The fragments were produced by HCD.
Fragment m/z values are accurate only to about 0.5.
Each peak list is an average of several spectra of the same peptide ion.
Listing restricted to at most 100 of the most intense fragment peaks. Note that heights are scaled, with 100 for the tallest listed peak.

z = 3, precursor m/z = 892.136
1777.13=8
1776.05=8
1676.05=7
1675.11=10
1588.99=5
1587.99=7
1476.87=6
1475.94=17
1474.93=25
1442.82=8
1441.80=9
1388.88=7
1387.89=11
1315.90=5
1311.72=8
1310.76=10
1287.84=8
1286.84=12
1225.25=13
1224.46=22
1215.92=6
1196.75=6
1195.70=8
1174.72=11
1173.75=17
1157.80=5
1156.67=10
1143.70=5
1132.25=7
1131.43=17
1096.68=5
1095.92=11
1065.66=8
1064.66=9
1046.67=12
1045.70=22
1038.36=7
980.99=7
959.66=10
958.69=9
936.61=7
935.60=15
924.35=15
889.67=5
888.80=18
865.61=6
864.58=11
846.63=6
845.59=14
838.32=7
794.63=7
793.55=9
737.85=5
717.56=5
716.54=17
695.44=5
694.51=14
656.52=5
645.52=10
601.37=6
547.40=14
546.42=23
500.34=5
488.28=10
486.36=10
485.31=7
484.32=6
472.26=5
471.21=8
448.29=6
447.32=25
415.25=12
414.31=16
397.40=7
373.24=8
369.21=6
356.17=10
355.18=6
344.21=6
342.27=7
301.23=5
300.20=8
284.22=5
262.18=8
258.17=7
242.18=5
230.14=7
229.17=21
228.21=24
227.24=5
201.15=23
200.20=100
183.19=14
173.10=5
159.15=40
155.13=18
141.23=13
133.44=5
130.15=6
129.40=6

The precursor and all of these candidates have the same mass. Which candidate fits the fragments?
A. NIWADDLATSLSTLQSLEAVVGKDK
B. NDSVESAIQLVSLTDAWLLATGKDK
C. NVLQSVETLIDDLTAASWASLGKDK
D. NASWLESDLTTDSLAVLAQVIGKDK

A, i.e. NIWADDLATSLSTLQSLEAVVGKDK. Per candidate, the matched b and y ions number 29 for A, 8 for B, 4 for C and 3 for D.

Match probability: 0.99
Ions assigned: y2 at 262.18 | y4 at 447.32 | y5 at 546.42 | y6 at 645.52 | y7 at 716.54 | y8 at 845.59 | y9 at 958.69 | y10 at 1045.70 | y11 at 1173.75 | y12 at 1286.84 | y13 at 1387.89 | y13^2+ at 694.51 | y14 at 1474.93 | y15 at 1587.99 | y16 at 1675.11 | y16^2+ at 838.32 | y17 at 1776.05 | y17^2+ at 888.80 | y18^2+ at 924.35 | y20^2+ at 1038.36 | y21^2+ at 1095.92 | y22^2+ at 1131.43 | y23^2+ at 1224.46 | b2 at 228.21 | b3 at 414.31 | b4 at 485.31 | y3-17 at 373.24 | y11-17 at 1156.67 | a2 at 200.20 | imm. W at 159.15 | y4 isotope at 448.29 | y7 isotope at 717.56 | y8 isotope at 846.63 | y10 isotope at 1046.67 | y11-17 isotope at 1157.80 | y11 isotope at 1174.72 | y12 isotope at 1287.84 | y14 isotope at 1475.94 | y15 isotope at 1588.99 | y16 isotope at 1676.05 | y17 isotope at 1777.13